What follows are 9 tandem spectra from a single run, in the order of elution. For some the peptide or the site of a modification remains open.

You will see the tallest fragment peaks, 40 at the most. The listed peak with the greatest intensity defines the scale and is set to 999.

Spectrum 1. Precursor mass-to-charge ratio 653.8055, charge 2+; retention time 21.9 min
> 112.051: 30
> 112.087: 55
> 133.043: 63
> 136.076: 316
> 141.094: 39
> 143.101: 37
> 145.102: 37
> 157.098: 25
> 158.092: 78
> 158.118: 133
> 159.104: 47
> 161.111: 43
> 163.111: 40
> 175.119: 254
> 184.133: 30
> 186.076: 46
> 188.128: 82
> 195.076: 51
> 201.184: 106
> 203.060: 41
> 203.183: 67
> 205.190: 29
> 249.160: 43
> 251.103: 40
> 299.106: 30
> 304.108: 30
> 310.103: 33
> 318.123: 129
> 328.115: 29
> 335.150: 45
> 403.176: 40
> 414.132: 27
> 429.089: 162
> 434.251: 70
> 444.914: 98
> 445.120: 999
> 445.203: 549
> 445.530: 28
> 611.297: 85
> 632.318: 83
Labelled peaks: [(175.119, "y1 +R"), (335.150, "y2 +C(cam)"), (611.297, "y4 +YI"), (434.251, "b1 +(itraq8)-E"), (158.092, "y1-17"), (318.123, "y2-17"), (632.318, "b3-64"), (112.087, "immonium R-17"), (133.043, "immonium C(cam)"), (136.076, "immonium Y")]
Interpretation: (itraq8)-EM(ox)DYIC(cam)R, probable
Bonds covered: 4 of 6

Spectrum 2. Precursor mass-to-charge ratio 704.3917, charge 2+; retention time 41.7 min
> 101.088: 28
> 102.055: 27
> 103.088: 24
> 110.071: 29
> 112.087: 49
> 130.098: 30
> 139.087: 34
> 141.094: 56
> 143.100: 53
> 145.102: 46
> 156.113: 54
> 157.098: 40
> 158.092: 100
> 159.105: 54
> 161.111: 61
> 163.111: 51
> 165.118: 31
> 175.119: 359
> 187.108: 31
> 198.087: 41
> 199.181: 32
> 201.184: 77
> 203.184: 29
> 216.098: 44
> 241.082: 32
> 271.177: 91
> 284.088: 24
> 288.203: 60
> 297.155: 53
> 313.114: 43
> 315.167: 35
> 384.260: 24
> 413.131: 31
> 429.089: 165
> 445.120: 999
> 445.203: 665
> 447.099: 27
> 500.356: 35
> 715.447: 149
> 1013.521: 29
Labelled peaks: nothing assigned
Interpretation: no confident match

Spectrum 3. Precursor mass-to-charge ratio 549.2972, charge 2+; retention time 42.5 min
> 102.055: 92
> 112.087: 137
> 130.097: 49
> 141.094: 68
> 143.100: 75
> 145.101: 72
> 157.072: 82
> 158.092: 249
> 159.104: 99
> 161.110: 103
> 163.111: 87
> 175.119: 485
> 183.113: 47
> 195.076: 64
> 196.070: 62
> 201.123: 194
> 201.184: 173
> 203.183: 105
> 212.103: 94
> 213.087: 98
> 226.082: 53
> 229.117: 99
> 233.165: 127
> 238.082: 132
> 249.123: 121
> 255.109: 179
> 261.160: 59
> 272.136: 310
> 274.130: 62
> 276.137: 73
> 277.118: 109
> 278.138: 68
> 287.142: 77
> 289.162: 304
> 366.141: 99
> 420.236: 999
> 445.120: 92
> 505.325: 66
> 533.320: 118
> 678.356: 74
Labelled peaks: nothing assigned
Interpretation: unknown

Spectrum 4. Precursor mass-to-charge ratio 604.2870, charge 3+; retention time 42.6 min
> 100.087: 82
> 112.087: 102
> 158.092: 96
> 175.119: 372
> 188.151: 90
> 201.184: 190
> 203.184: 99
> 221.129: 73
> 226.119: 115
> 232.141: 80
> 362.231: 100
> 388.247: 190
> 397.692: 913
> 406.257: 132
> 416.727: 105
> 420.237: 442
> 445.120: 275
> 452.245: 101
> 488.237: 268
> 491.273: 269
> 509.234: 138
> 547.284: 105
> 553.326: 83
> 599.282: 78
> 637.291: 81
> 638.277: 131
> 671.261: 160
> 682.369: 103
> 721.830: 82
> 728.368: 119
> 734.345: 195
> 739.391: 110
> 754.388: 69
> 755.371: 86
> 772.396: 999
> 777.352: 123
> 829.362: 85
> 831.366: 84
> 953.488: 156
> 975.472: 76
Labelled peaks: [(175.119, "y1 +R"), (232.141, "y2 +G"), (406.257, "b1 +(itraq8)-T"), (953.488, "b6"), (158.092, "y1-17"), (637.291, "y6-17"), (112.087, "immonium R-17")]
Interpretation: (itraq8)-TMDSTIM(ox)GTAYSGR, likely

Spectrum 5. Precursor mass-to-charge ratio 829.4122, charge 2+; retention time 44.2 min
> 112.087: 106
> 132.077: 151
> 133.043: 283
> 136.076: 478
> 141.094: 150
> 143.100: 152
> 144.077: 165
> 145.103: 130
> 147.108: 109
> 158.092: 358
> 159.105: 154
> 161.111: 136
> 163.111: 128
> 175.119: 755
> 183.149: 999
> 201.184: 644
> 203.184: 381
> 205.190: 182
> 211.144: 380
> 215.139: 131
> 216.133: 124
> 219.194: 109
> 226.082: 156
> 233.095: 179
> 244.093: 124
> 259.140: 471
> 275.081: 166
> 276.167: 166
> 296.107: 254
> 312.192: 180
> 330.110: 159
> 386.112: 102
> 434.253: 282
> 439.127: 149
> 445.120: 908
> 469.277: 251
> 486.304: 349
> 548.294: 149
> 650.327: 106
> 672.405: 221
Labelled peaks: [(175.119, "y1 +R"), (276.167, "y2 +T"), (486.304, "y4 +PI"), (672.405, "y6 +SV"), (434.253, "b1 +(itraq8)-E"), (548.294, "b2 +N"), (158.092, "y1-17"), (259.140, "y2-17"), (469.277, "y4-17"), (312.192, "internal PIT"), (439.127, "internal C(cam)YD"), (112.087, "immonium R-17"), (133.043, "immonium C(cam)"), (136.076, "immonium Y")]
Interpretation: (itraq8)-ENC(cam)YDSVPITR, confident
Bonds covered: 6 of 10

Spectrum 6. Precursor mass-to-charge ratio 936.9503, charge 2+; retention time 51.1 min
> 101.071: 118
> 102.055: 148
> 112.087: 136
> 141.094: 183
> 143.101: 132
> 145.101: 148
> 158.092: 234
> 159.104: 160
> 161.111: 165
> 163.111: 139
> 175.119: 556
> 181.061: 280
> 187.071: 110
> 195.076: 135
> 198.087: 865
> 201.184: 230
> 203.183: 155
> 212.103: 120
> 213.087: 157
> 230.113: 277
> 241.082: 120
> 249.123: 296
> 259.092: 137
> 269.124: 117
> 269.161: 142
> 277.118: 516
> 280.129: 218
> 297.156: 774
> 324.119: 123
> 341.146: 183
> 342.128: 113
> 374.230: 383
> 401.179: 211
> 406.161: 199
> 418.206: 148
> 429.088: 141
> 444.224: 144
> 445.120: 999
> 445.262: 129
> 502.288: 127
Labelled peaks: nothing assigned
Interpretation: unassigned

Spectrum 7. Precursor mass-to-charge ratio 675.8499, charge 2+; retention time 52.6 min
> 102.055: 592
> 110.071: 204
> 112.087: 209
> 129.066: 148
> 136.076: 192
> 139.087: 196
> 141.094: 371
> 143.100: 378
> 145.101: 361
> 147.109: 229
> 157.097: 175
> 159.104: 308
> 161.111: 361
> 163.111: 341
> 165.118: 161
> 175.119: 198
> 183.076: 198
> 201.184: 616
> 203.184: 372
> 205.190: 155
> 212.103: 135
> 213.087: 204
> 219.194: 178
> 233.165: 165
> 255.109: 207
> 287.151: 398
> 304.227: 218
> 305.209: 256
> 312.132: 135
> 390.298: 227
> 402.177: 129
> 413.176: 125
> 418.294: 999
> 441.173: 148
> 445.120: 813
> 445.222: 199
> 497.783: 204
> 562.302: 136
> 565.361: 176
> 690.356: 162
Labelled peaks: [(175.119, "y1 +R"), (418.294, "b1 +(itraq8)-I"), (390.298, "a1"), (102.055, "immonium E"), (112.087, "immonium R-17"), (305.209, "intact tag")]
Interpretation: (itraq8)-IEGAGSGGGGER, possible

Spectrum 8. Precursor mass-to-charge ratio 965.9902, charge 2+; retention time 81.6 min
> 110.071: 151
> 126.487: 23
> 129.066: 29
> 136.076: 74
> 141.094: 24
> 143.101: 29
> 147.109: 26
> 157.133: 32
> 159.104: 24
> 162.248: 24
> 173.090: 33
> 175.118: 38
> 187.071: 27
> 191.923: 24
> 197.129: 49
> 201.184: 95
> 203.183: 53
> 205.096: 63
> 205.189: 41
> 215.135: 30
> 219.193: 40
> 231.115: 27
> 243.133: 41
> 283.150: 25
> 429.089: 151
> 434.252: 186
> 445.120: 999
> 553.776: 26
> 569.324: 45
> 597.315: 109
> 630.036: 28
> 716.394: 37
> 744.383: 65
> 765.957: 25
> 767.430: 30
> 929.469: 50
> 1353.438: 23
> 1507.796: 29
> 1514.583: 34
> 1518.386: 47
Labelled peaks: nothing assigned
Interpretation: unknown

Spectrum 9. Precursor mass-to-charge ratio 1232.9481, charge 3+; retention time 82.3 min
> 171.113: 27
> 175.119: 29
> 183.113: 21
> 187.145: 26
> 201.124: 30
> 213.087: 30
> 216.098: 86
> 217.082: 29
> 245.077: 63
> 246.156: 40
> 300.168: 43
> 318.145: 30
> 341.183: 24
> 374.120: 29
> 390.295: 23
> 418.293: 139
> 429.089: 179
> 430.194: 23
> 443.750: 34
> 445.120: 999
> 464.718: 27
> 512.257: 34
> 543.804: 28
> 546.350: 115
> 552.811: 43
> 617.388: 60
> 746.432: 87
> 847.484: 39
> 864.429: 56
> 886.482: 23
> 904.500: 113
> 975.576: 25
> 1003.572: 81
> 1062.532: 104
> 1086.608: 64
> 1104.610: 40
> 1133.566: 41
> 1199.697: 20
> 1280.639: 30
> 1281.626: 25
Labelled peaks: [(175.119, "y1 +R"), (246.156, "y2 +A"), (512.257, "y4 +HE"), (464.718, "y8(2+)"), (418.293, "b1 +(itraq8)-L"), (546.350, "b2 +Q"), (617.388, "b3 +A"), (746.432, "b4 +E"), (847.484, "b5 +T"), (904.500, "b6 +G"), (1003.572, "b7 +V"), (1104.610, "b8 +T"), (864.429, "y8-64"), (1062.532, "y10-64"), (1133.566, "y11-64"), (1280.639, "y12-64"), (886.482, "b6-18"), (1086.608, "b8-18"), (1199.697, "b9-18"), (390.295, "a1"), (975.576, "a7"), (374.120, "internal DEE"), (430.194, "internal QAET"), (1281.626, "y12-64 M+1")]
Interpretation: (itraq8)-LQAETGVTISQVDEETFSIFAPTPTAM(ox)HEAR, probable
Bonds covered: 12 of 30

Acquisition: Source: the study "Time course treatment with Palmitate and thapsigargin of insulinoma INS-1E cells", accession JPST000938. Taxonomy: Rattus rattus. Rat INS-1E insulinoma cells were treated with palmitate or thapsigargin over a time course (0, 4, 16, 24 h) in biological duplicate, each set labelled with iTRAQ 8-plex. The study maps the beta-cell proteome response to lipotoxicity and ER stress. Conditions of this sample: material: INS-1E insulinoma cells; strain: INS-1E. Protein cleavage by trypsin. The spectra come from LTQ Orbitrap Velos, and fragmentation was by HCD.